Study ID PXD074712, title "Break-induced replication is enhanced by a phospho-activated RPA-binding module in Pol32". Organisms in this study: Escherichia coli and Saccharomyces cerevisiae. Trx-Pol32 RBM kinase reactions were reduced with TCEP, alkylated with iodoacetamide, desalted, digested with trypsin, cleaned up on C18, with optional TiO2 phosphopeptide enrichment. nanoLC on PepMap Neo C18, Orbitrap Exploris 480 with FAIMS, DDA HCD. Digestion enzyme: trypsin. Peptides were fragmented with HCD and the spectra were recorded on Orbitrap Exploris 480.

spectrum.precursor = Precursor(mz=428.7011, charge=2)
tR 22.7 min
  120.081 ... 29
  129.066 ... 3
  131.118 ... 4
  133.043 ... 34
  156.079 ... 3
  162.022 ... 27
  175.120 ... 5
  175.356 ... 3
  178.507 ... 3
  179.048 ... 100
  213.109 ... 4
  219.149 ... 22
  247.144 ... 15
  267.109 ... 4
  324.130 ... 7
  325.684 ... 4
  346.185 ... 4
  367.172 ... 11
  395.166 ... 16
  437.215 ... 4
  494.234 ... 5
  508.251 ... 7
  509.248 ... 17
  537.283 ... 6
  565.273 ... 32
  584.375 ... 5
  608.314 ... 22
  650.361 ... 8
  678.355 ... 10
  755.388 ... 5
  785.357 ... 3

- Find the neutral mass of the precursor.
  Taking the proton mass 1.00728 off the m/z and then multiplying by 2 gives 855.388 Da.

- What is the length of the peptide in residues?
  Residues: 8.

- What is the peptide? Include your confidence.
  {"AGEHIGIC[Carbamidomethyl]": "99%"}

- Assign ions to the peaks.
  - y1 +C[Carbamidomethyl], 179.05
- y7, 785.36
- b2 +AG, 129.07
- b4 +EH, 395.17
- b5 +I, 508.25
- b6 +G, 565.27
- b7 +I, 678.36
- a4, 367.17
- a7, 650.36
- int. EH, 267.11
- int. GEH, 324.13
- int. GEHI, 437.22
- imm C(cam), 133.04

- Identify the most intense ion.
  m/z 179.048 is assigned as y1, that is, the last residue (C), charge 1+.